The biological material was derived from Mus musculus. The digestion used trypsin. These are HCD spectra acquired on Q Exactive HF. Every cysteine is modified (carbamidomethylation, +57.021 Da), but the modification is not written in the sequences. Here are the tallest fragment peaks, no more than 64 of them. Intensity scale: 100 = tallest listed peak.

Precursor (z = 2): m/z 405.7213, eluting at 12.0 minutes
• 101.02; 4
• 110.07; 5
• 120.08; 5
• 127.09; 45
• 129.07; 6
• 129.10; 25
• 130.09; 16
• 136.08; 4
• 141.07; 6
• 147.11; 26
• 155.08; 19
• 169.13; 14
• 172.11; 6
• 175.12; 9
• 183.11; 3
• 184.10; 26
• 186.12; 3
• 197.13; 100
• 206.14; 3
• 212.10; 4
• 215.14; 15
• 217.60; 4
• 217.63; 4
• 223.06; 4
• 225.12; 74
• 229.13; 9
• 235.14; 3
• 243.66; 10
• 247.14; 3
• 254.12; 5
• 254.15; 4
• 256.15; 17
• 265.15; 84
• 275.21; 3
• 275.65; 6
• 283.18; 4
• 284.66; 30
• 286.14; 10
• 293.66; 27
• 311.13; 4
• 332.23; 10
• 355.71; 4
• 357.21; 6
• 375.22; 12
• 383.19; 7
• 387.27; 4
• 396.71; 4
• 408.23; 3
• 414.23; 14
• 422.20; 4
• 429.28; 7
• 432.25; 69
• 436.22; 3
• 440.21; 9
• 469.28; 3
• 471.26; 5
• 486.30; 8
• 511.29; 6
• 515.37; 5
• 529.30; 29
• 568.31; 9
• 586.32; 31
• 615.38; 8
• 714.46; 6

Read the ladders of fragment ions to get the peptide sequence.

The precursor at m/z 405.7213, charge 2+, has a neutral mass of 809.428 Da.

For the y series, read from the C-terminus and start from water plus a proton (19.018):
y1 147.11: +128.09 = K
y? 375.22: +228.11 = a gap, perhaps D + L/I, or E + V, or M + P
y? 432.25: +57.03 = G
y? 529.30: +97.05 = P
y? 586.32: +57.02 = G
The whole peptide (MH+) lies 224.12 above the last y ion, matching a gap, not read here

In the b series, reading runs from the N-terminus and begins at a proton (1.007):
b? 225.12: +224.11 = a gap, not read here
b? 436.22: +211.10 = a gap, perhaps N + P
What remains between the final b ion and the whole peptide (MH+, less water)? 356.20 = a gap, not read here

Partial sequence: (224.11 Da)GPG(228.11 Da)K.

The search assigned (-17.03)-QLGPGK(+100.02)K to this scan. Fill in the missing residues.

224.11 Da is (-17.03)-QL, whose residues add up to 224.116.
228.11 Da is K(+100.02), whose residues add up to 228.111.
The whole peptide comes to 809.428 Da, against 809.428 measured.

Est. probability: 99%
Fragment matches: 147.11 -> y1+; 375.22 -> y2+; 432.25 -> y3+; 529.30 -> y4+; 265.15 -> y4++; 586.32 -> y5+; 293.66 -> y5++; 225.12 -> b2+; 436.22 -> b5+; 129.10 -> y1-H2O+; 130.09 -> y1-NH3+; 357.21 -> y2-H2O+; 414.23 -> y3-H2O+; 511.29 -> y4-H2O+; 197.13 -> a2+; 254.15 -> a3+; 408.23 -> a5+; 396.71 -> prec-H2O++; 127.09 -> int(GP-CO); 155.08 -> int(GP); 212.10 -> int(GPG); 286.14 -> int(GK(+100.02)); 383.19 -> int(PGK(+100.02)); 440.21 -> int(GPGK(+100.02))